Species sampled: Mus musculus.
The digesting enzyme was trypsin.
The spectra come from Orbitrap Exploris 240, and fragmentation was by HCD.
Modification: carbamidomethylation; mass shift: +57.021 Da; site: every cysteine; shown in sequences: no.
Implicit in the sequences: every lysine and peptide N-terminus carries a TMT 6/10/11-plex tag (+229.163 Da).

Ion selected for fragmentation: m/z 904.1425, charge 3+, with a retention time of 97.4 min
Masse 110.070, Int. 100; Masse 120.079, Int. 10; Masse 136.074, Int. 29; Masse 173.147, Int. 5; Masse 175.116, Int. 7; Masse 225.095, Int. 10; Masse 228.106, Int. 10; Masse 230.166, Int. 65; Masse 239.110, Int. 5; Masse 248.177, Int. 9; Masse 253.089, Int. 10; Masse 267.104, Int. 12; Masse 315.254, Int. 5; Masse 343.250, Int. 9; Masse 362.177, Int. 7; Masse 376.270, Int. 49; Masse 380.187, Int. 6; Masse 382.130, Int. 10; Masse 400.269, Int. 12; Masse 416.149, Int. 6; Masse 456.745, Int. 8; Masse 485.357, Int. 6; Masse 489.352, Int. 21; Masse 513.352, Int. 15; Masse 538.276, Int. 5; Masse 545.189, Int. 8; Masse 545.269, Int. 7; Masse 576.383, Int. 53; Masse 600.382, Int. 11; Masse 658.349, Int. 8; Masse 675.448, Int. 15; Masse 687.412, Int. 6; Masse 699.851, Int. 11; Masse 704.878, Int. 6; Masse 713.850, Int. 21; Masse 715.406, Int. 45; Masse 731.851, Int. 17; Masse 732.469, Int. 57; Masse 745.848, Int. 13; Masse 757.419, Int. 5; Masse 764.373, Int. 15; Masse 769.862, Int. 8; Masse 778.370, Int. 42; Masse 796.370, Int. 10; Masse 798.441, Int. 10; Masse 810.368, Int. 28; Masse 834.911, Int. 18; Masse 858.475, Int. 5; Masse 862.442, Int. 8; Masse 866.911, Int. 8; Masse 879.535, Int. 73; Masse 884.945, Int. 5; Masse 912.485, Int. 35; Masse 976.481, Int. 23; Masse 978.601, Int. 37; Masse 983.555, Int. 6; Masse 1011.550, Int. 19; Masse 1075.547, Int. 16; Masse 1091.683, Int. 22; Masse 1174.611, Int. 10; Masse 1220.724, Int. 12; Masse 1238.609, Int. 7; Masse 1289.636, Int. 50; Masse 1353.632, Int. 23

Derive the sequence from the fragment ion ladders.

Precursor m/z = 904.1425, charge = 3+, neutral mass = 2709.406 Da.

y ladder, read from the C-terminal end, beginning with water plus a proton (19.018):
y1 376.270: +357.252 = K(+229.16)
y2 489.352: +113.082 = L/I
y3 576.383: +87.031 = S
y4 675.448: +99.065 = V
y5 732.469: +57.021 = G
y6 879.535: +147.066 = F
y7 978.601: +99.066 = V
y8 1091.683: +113.082 = L/I
y9 1220.724: +129.041 = E
From: last y ion; to: whole peptide (MH+); difference: 1489.69 = residues left unassigned

The b ions, taken from the N-terminus, build up from a proton (1.007):
b1 343.250: +342.243 = L/I with the terminal +229.16
b2 400.269: +57.019 = G
b3 513.352: +113.083 = L/I
b4 600.382: +87.030 = S
b5 715.406: +115.024 = D
b6 862.442: +147.036 = M(+15.99)
b7 976.481: +114.039 = N
b8 1075.547: +99.066 = V
b9 1238.609: +163.062 = Y
b10 1353.632: +115.023 = D

Given the precursor mass, the b ion at 1353.632 and the y ion at 1220.724 break bonds that are 137.06 apart: H

LGLSDM(ox)NVYDHELVFGVSLK, calculated mass 2709.445 Da, is the peptide that was matched. The steps do not tell L from I, so the letters chosen there are not shown by the ladders.

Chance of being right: 0.99
Marked peaks: 376.270 y1, 489.352 y2, 576.383 y3, 675.448 y4, 732.469 y5, 879.535 y6, 978.601 y7, 1091.683 y8, 1220.724 y9, 343.250 b1, 400.269 b2, 513.352 b3, 600.382 b4, 715.406 b5, 862.442 b6, 976.481 b7, 1075.547 b8, 1238.609 b9, 1353.632 b10, 745.848 b11^2, 810.368 b12^2, 866.911 b13^2, 798.441 b6-CH4SO, 912.485 b7-CH4SO, 1011.550 b8-CH4SO, 1174.611 b9-CH4SO, 1289.636 b10-CH4SO, 315.254 a1, 485.357 a3, 687.412 a5, 225.095 int DH-CO, 239.110 int HE-CO, 253.089 int DH, 267.104 int HE, 362.177 int HEL-H2O, 380.187 int HEL, 382.130 int DHE, 416.149 int YDH, 545.189 int YDHE, 110.070 immonium H, 120.079 immonium F, 136.074 immonium Y, 230.166 whole tag